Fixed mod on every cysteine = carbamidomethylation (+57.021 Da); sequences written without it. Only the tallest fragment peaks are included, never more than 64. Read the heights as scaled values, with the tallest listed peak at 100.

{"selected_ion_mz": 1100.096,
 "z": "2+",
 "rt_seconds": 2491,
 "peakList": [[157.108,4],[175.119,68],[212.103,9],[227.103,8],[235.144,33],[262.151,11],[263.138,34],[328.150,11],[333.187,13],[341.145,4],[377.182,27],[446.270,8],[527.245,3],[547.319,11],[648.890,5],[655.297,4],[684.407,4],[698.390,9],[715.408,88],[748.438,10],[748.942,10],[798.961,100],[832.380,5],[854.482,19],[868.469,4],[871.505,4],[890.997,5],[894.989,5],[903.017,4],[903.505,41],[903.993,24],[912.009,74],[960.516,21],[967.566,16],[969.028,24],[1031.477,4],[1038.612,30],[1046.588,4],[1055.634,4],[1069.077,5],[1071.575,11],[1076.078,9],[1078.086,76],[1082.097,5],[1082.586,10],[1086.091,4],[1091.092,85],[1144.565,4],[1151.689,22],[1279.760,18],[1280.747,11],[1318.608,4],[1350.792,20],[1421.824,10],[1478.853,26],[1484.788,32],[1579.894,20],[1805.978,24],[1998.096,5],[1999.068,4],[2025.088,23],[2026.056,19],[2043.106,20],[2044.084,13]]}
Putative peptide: YVNPETGAAQLALRPATLASR
Match probability: 0.99
Close rivals: none
PTMs: none; Molecular formula: C96H159N29O30; Theoretical neutral mass: 2198.1808 Da; Backbone bonds with an ion: 15 of 20; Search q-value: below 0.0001; Neutral mass: 2198.177 Da; Residues the ladder does not order: Y1-V2, P4-E5, G7-A8, A12-L13, P15-A16
Peaks accounted for:
y1-H2O 157.108
y1 175.119
internal NP 212.103
internal PE 227.103
a2 235.144
y2 262.151
b2 263.138
internal PET 328.150
y3 333.187
internal NPE 341.145
b3 377.182
y4 446.270
internal PETGAA 527.245
y5 547.319
y12 2+ 648.890
y13 2+ 684.407
y7 715.408
y15 2+ 748.438
y15 2+ M+1 748.942
y16 2+ 798.961
b8 832.380
y8-NH3 854.482
y8 871.505
y18 2+ 912.009
b19-H2O 2+ 960.516
y9-NH3 967.566
y19 2+ 969.028
b10 1031.477
y10-NH3 1038.612
y10 1055.634
precursor-H2O 2+ 1091.092
b11 1144.565
y11-NH3 1151.689
y13-NH3 1350.792
y14-NH3 1421.824
y15-NH3 1478.853
b14 1484.788
y16-NH3 1579.894
y18-NH3 1805.978
b20 2025.088

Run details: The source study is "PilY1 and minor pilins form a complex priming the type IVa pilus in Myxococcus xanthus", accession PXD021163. The analysed material came from Myxococcus xanthus DK 1622. Conditions of this sample: strain: DK1622 derivative. Peptides were generated by digestion with trypsin. Instrument = Q Exactive.